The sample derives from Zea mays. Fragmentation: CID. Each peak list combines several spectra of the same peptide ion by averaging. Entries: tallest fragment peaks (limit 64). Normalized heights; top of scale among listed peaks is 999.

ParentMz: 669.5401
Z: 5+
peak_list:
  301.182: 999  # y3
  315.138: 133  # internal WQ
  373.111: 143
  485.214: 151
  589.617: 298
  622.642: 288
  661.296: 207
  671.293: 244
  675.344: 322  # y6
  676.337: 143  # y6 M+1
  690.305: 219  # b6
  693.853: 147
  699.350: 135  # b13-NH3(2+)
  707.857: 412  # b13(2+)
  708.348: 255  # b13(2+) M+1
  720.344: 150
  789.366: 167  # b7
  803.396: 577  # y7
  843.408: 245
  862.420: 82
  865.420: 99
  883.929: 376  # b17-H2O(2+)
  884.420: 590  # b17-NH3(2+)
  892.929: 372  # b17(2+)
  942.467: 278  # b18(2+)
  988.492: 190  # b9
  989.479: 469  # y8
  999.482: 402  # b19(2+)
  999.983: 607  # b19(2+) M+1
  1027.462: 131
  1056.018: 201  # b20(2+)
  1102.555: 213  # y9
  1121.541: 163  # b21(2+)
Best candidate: NHPHGFVAKPESLPDGTVNLMIWQC(cam)TIPGK 0.90
Theoretical neutral mass: 3342.6642 Da | Explained intensity: 77% | Bonds covered: 13 of 29